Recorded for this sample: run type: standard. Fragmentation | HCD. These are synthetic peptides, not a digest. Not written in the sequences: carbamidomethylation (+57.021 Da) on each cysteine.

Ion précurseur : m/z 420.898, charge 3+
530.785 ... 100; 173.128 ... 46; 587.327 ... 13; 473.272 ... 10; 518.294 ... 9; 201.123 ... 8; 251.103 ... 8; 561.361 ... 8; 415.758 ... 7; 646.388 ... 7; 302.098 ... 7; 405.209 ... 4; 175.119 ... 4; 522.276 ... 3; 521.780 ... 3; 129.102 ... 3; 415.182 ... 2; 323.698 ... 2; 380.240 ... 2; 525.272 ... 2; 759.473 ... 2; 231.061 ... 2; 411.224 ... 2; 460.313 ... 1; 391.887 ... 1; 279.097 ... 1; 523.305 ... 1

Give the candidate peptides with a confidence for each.
1. SLDDALKLTER	99%

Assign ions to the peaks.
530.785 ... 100 [y9++]; 173.128 ... 46 [a2]; 587.327 ... 13 [y10++]; 473.272 ... 10 [y8++]; 518.294 ... 9 [y4]; 201.123 ... 8 [b2]; 251.103 ... 8 [none]; 561.361 ... 8 [none]; 415.758 ... 7 [y7++]; 646.388 ... 7 [y5]; 302.098 ... 7 [internal DDA]; 405.209 ... 4 [y3]; 175.119 ... 4 [y1]; 522.276 ... 3 [y9-NH3++]; 521.780 ... 3 [y9-H2O++]; 129.102 ... 3 [none]; 415.182 ... 2 [internal LDDA]; 323.698 ... 2 [y5++]; 380.240 ... 2 [y6++]; 525.272 ... 2 [none]; 759.473 ... 2 [y6]; 231.061 ... 2 [internal DD]; 411.224 ... 2 [none]; 460.313 ... 1 [none]; 391.887 ... 1 [y10+++]; 279.097 ... 1 [none]; 523.305 ... 1 [none]